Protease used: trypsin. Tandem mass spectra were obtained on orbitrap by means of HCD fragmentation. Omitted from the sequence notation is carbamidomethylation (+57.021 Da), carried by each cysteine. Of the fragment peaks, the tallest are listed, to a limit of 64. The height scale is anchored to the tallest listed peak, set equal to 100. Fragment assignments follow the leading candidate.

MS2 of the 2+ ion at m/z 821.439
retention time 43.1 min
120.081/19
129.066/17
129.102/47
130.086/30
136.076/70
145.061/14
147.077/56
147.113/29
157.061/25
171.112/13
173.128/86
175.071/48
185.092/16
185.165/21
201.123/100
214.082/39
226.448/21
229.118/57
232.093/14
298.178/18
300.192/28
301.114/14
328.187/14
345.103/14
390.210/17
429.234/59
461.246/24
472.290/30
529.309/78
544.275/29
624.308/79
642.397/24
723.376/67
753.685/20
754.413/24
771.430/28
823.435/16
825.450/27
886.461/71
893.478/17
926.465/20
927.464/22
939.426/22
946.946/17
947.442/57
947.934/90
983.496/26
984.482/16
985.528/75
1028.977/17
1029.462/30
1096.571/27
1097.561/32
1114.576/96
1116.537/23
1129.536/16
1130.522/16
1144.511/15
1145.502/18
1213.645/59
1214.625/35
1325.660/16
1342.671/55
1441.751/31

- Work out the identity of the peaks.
  a2 173.128; int. PS 185.092; b2 201.123; int. VE 229.118; int. PSL 298.178; b3 300.192; int. VVE 328.187; b4 429.234; y4 472.290; y5 529.309; y6 642.397; y7-NH3 754.413; y7 771.430; y8 886.461; y9 985.528; y10-H2O 1096.571; y10-NH3 1097.561; y10 1114.576; y11 1213.645; y12-NH3 1325.660; y12 1342.671; y13 1441.751

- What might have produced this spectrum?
  - TVVEVEVDEIGPSLR: high
Likely interfering peptide: AVSALHEAFGLGGDDEAVVYAGTGR (3+), giving b2 171.112; y4 390.210; y5 461.246; y6 624.308; y7 723.376; y9 893.478; b10 983.496